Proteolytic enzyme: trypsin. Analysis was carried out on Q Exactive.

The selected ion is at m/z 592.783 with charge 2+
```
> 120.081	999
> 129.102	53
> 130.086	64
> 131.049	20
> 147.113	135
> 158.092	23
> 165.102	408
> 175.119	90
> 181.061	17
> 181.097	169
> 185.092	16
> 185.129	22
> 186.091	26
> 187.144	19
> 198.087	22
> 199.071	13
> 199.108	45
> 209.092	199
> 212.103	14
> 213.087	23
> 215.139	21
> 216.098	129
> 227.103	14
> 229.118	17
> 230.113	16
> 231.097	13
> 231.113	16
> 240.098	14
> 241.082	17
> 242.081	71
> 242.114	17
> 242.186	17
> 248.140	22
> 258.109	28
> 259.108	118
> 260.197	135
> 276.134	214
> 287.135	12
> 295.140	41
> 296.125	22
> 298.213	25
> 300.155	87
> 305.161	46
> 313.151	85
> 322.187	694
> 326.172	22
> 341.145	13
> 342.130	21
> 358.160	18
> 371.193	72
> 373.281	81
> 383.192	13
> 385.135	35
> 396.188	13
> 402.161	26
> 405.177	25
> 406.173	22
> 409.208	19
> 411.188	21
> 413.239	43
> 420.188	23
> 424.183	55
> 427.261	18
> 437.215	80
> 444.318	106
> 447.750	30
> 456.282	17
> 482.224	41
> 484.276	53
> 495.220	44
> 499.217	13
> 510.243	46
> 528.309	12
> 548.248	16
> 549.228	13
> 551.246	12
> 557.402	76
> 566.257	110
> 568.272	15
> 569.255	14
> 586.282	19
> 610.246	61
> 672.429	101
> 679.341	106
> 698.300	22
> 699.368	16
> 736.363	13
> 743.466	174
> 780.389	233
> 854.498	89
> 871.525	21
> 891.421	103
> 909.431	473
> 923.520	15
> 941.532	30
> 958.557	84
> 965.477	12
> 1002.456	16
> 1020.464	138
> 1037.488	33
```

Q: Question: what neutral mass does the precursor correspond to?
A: Evaluating 2 × (m/z − 1.00728) gives 1183.551 Da.

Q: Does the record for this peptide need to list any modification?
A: No reportable modification.

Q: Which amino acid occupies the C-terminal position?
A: R, arginine.

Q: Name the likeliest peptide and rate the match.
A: FQETLEDFR, firm

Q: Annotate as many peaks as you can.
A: {"y1": 175.119, "y2": 322.187, "y3": 437.215, "y4": 566.257, "y5": 679.341, "y6": 780.389, "y7": 909.431, "y8": 1037.488, "b2": 276.134, "b3": 405.177, "y1-NH3": 158.092, "y2-NH3": 305.161, "y3-NH3": 420.188, "y4-H2O": 548.248, "y4-NH3": 549.228, "y7-H2O": 891.421, "y8-NH3": 1020.464, "y8-H2O++": 510.243, "b2-NH3": 259.108, "a2": 248.140, "int(TL-CO)": 187.144, "int(ET-H2O)": 213.087, "int(TL)": 215.139, "int(QE-CO)": 230.113, "int(ET)": 231.097, "int(QE-H2O)": 240.098, "int(QE)": 258.109, "int(LED)": 358.160, "Imm-F": 120.081}
Likely also present: EPSQADIALLK, 2+, precursor 592.83. Ions: y1 147.113, b2 227.103, y2 260.197, y3 373.281, y4 444.318, y5 557.402, y6 672.429, y7 743.466, y8 871.525, y9 958.557